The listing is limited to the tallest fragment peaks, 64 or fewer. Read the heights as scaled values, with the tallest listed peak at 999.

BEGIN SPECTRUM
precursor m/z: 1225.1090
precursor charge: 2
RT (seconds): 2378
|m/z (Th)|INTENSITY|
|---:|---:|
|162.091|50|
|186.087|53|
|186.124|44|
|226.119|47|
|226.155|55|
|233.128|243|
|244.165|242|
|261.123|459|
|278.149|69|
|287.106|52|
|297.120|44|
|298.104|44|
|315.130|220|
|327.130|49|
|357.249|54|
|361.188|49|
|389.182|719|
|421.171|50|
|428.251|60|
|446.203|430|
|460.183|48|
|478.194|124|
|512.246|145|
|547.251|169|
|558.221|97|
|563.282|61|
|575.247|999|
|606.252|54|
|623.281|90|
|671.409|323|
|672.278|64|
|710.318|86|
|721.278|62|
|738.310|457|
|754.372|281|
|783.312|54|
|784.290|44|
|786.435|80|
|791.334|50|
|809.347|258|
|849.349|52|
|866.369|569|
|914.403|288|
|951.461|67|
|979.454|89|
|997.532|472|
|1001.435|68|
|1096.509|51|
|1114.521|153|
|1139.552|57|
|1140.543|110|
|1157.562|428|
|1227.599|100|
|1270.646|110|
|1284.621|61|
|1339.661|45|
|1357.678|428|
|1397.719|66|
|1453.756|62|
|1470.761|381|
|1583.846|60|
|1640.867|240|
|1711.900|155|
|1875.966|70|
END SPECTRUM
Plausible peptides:
1) (+26)-YAQGEYAGIISIC(cam)PNDGKELPK (90%)
Monoisotopic mass: 2448.1995 Da
Mass error: +1.6 ppm
Source protein: SprB (sprB, A1E5U5)
Protein's organism: Flavobacterium johnsoniae
Order not shown by the fragments: Y1-A2, P14-N15, G17-E19, P21-K22
Annotated peaks: 575.247 (b_5); 389.182 (b_3); 866.369 (b_8); 997.532 (y_9); 261.123 (b_2); 738.310 (b_6); 446.203 (b_4); 1157.562 (y_10); 1357.678 (y_12); 1470.761 (y_13); 671.409 (y_6); 809.347 (b_7); 233.128 (a_2); 244.165 (y_2); 1640.867 (y_15); 315.130 (internal QGE); 547.251 (a_5); 1711.900 (y_16); 512.246 (internal PNDGK); 478.194 (internal QGEY); 1140.543 (y_10-NH3); 1270.646 (y_11); 558.221 (b_5-NH3); 979.454 (b_9); 710.318 (a_6); 786.435 (y_7); 951.461 (a_9); 721.278 (b_6-NH3); 1583.846 (y_14); 428.251 (internal GKEL); 1139.552 (y_10-H2O); 226.155 (y_2-H2O); 357.249 (y_3); 186.087 (internal QG); 849.349 (b_8-NH3); 421.171 (internal GEYA); 791.334 (b_7-H2O); 162.091 (a_1); 327.130 (internal PND); 361.188 (a_3); 1339.661 (y_12-H2O); 186.124 (internal GK); 297.120 (internal QGE-H2O)

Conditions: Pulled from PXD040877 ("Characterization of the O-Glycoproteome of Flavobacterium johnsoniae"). Organism of origin: Flavobacterium johnsoniae UW101. Conditions of this sample: strain: UW101; extract: SDS-PAGE gel bands, trypsin digest. Protein cleavage by trypsin. The data come from Orbitrap Fusion Lumos.